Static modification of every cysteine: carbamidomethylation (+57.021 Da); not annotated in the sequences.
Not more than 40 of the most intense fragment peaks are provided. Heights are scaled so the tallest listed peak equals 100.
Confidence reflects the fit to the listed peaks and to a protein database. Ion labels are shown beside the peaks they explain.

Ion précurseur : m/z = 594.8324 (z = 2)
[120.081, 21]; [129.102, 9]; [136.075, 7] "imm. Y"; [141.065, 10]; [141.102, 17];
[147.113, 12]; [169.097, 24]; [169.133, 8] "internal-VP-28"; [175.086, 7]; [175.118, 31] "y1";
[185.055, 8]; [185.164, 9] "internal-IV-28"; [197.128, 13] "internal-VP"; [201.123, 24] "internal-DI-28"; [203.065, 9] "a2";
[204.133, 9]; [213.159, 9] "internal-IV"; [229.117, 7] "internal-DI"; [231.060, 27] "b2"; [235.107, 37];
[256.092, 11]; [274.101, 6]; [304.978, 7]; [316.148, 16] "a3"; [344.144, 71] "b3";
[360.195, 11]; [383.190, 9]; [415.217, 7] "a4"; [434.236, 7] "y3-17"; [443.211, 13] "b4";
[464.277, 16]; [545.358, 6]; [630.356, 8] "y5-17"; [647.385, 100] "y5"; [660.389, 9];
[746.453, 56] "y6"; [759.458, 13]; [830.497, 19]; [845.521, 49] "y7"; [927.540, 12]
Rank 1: DDIVVPVYLR
Reliability: 0.99
Modified residues: none | Elemental formula: C55H89N13O16 | Matched intensity: 63% | Cleavages seen: 5 of 9 | Source protein: Ubiquitin carboxyl-terminal hydrolase 11 (Usp11, Q99K46) | Observed mass: 1187.650 Da | Order not shown by the fragments: P6-L9

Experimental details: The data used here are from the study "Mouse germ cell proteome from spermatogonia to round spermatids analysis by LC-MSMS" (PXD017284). Taxonomy: Mus musculus. Sample conditions: material: male germ cells; fraction: fraction 2. Protease: trypsin. Mass spectrometer: Q Exactive HF. Fragmentation method: HCD.